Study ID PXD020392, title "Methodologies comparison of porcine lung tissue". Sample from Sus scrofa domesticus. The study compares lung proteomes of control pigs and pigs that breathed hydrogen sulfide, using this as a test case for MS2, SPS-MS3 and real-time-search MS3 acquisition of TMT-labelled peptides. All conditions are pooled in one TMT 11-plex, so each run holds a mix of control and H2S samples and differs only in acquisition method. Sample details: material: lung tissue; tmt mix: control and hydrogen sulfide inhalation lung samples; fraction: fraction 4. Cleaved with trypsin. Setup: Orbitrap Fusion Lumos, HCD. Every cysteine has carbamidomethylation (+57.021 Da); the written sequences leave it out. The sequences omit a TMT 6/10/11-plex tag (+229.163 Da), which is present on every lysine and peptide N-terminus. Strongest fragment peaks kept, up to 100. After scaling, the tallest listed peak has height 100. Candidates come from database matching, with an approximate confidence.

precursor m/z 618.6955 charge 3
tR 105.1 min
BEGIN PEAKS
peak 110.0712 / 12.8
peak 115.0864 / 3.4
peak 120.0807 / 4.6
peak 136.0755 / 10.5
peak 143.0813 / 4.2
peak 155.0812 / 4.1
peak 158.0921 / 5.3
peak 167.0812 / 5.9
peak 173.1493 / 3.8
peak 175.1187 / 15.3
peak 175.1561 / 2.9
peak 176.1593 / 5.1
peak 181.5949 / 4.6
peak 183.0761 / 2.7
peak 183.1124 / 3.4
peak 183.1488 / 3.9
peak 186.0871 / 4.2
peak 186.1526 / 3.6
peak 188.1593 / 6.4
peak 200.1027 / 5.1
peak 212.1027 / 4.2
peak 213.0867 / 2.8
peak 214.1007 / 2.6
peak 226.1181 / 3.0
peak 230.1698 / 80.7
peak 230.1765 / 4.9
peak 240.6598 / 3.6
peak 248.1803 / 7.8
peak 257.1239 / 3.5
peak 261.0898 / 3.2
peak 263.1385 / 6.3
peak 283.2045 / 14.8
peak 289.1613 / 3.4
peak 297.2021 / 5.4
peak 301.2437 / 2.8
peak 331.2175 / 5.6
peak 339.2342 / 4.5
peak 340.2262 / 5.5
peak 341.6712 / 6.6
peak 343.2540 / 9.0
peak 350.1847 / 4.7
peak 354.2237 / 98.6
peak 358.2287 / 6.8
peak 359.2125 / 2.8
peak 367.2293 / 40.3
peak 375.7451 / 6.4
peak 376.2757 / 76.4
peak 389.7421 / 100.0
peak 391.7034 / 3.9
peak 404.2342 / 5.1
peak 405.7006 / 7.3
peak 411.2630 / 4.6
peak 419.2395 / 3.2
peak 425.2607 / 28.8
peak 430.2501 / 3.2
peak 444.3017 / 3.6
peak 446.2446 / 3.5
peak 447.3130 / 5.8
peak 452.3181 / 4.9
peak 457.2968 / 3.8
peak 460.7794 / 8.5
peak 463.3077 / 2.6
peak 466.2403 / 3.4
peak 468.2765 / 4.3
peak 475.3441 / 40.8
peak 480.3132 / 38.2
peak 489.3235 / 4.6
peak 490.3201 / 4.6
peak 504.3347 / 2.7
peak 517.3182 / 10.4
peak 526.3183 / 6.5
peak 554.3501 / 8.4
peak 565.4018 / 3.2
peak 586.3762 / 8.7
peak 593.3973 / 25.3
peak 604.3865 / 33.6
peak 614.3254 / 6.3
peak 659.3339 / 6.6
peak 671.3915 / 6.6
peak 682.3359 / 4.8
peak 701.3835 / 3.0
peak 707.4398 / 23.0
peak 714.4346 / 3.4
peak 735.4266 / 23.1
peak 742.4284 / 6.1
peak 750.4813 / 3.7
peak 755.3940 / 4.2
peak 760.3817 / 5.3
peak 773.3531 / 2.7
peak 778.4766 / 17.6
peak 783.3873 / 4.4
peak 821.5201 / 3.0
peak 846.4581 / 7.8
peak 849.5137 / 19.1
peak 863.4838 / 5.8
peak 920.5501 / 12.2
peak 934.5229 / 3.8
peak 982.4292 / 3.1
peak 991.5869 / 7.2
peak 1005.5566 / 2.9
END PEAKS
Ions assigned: 376.2757 [y1], 475.3441 [y2], 604.3865 [y3], 735.4266 [y4], 863.4838 [y5], 934.5229 [y6], 1005.5566 [y7], 367.2293 [b1], 480.3132 [b2], 240.6598 [b2++], 593.3973 [b3], 297.2021 [b3++], 707.4398 [b4], 354.2237 [b4++], 778.4766 [b5], 389.7421 [b5++], 849.5137 [b6], 425.2607 [b6++], 920.5501 [b7], 460.7794 [b7++], 991.5869 [b8], 586.3762 [y3-H2O], 359.2125 [y4-H2O++], 846.4581 [y5-NH3], 339.2342 [a1], 452.3181 [a2], 565.4018 [a3], 750.4813 [a5], 821.5201 [a6], 115.0864 [int AA-CO], 143.0813 [int AA], 158.0921 [int NA-CO], 186.0871 [int NA], 200.1027 [int AQ], 257.1239 [int NAA], 261.0898 [int ME], 110.0712 [imm. H], 230.1698 [whole tag]
Hits:
1. HLINAAAAQMEVK 99%
Monoisotopic mass: 1853.0599 Da; Mass error: +2.6 ppm